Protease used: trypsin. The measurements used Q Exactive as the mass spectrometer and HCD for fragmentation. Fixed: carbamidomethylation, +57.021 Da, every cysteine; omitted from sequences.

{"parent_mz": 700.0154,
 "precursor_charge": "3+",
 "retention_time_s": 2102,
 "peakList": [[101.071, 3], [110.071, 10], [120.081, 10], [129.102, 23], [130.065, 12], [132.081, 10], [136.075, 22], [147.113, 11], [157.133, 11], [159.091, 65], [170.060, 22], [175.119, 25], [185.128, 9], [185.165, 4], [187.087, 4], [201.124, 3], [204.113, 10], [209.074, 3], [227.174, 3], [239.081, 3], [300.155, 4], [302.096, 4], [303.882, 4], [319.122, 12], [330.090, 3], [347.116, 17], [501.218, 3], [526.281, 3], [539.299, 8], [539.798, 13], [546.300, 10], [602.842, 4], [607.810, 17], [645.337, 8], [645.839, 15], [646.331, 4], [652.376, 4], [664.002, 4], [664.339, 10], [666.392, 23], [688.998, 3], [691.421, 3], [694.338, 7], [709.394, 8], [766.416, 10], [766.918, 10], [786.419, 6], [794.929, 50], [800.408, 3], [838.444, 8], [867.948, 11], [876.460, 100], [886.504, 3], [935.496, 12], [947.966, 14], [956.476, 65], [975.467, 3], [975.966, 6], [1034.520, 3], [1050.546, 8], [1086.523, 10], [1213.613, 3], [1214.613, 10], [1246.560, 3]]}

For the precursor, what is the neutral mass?
Neutral mass = 3 × (m/z − 1.00728) = 2097.024 Da.

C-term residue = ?
Residue: arginine (R).

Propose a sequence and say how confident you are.
WCYGNNVLRPGDKYSLR, 99%

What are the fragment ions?
- y15²⁺, 876.460
- imm W, 159.091
- y16²⁺, 956.476
- y14²⁺, 794.929
- y1, 175.119
- y5, 666.392
- imm Y, 136.075
- b2, 347.116
- y16-NH3²⁺, 947.966
- y8, 935.496
- a2, 319.122
- y15-NH3²⁺, 867.948
- y13²⁺ isotope, 766.918
- y13²⁺, 766.416
- y9²⁺, 546.300
- y12²⁺, 709.394
- y7, 838.444
- prec-NH3³⁺, 694.338
- y14-NH3²⁺, 786.419
- y11²⁺, 652.376
- y10²⁺, 602.842
- internal-SL, 201.124

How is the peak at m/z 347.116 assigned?
It is b2 at m/z 347.116: the first 2 residues (WC), charge 1+.